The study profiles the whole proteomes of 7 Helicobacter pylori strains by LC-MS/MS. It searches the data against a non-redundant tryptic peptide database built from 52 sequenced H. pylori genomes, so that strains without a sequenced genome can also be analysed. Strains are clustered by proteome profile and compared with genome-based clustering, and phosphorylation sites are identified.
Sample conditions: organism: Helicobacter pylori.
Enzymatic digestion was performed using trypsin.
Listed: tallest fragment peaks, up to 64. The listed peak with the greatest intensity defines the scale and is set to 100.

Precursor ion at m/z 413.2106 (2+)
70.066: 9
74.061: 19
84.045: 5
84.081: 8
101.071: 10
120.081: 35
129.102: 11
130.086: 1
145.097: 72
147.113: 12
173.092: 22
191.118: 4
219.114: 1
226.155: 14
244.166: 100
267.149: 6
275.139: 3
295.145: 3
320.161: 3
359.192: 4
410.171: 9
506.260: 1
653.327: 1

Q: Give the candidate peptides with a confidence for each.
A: TAFFDPK
Est. probability: 99%

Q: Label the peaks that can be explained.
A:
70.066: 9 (immonium P)
74.061: 19 (a1)
84.045: 5 (none)
84.081: 8 (immonium K-NH3)
101.071: 10 (none)
120.081: 35 (immonium F)
129.102: 11 (y1-H2O)
130.086: 1 (y1-NH3)
145.097: 72 (a2)
147.113: 12 (y1)
173.092: 22 (b2)
191.118: 4 (int AF-CO)
219.114: 1 (int AF)
226.155: 14 (y2-H2O)
244.166: 100 (y2)
267.149: 6 (int FF-CO)
275.139: 3 (none)
295.145: 3 (int FF)
320.161: 3 (b3)
359.192: 4 (y3)
410.171: 9 (int FFD)
506.260: 1 (y4)
653.327: 1 (y5)

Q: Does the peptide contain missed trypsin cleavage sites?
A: It has none.